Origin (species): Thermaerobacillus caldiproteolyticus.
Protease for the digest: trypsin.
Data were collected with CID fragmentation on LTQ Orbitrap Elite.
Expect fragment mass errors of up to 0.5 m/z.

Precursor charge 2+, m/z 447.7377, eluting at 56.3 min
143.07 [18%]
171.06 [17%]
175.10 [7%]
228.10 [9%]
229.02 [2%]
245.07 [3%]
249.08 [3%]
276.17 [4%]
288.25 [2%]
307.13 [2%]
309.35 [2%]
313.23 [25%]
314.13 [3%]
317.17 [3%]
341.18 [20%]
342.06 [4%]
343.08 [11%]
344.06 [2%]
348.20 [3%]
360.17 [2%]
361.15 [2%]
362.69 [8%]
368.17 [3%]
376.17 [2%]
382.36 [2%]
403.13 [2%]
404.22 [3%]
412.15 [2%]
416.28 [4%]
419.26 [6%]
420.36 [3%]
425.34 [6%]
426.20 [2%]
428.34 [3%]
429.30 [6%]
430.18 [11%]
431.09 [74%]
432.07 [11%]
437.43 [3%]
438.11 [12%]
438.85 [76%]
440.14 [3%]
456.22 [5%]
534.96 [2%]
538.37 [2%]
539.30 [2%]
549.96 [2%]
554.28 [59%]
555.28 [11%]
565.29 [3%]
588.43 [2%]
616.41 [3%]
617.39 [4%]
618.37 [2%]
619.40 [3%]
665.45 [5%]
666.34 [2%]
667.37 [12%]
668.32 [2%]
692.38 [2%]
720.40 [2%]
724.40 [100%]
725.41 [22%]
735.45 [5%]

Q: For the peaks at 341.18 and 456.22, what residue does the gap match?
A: Gap: 115.04 | Match: aspartate (D) | Residue mass: 115.03

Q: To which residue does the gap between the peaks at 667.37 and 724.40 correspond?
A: A gap of 57.03 fits glycine (G), residue mass 57.02.

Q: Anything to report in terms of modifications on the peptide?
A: No, there is none to report.

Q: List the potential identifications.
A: GLGLDYTR
Est. probability: 99%
Lower-ranked matches: nothing close

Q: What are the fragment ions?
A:
- 143.07: a2
- 171.06: b2
- 175.10: y1
- 228.10: b3
- 276.17: y2
- 313.23: a4
- 341.18: b4
- 362.69: y6++
- 438.85: parent-H2O++
- 456.22: b5
- 554.28: y4
- 555.28: y4 isotope
- 619.40: b6
- 667.37: y5
- 668.32: y5 isotope
- 720.40: b7
- 724.40: y6
- 725.41: y6 isotope

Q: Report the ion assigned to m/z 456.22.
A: m/z 456.22: b5, the first 5 residues (GLGLD), charge 1+.

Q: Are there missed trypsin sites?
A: No, none.